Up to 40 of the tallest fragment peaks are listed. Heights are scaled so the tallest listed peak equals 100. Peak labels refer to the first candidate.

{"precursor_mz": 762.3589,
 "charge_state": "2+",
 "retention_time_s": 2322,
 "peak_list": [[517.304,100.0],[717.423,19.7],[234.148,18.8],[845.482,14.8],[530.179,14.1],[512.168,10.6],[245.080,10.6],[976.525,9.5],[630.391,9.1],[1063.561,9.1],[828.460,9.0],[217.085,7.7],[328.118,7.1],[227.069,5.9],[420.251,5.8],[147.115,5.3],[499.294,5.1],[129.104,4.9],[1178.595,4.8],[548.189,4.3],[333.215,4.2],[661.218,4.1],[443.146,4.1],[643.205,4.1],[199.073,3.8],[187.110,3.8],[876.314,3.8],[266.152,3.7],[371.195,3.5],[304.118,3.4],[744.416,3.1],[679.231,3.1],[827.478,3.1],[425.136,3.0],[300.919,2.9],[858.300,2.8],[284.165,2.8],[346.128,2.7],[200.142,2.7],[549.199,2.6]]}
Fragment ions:
147.115 y1 +K
234.148 y2 +S
333.215 y3 +V
420.251 y4 +S
517.304 y5 +P
630.391 y6 +I
717.423 y7 +S
845.482 y8 +Q
976.525 y9 +M
1063.561 y10 +S
1178.595 y11 +D
245.080 b2 +ED
346.128 b3 +T
548.189 b5 +DS
679.231 b6 +M
129.104 y1-H2O
499.294 y5-H2O
827.478 y8-H2O
828.460 y8-NH3
227.069 b2-H2O
328.118 b3-H2O
443.146 b4-H2O
530.179 b5-H2O
661.218 b6-H2O
876.314 b8-H2O
217.085 a2
187.110 int. SV
266.152 int. PSV-H2O
284.165 int. PSV
304.118 int. TDS
371.195 int. PSVS
Best candidate: EDTDSMQSIPSVSK [99%]
Elemental formula: C61H102N16O27S
Theoretical neutral mass: 1522.6821 Da
Backbone bonds with an ion: 12 of 13
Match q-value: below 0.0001
Organism: Leuconostoc gasicomitatum
Neutral mass: 1522.703 Da
Order not shown by the fragments: E1-D2

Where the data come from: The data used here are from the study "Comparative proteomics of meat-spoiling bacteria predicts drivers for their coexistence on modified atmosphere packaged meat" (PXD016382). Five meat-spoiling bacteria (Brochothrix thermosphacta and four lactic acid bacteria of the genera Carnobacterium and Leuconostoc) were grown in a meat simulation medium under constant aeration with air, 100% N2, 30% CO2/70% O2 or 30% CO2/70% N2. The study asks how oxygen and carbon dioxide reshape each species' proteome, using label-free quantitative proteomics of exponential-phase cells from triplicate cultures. Conditions of this sample: material: bacterial cells; medium: meat simulation medium; time: exponential growth phase. The digesting enzyme was trypsin. Measured on Q Exactive HF-X (HCD).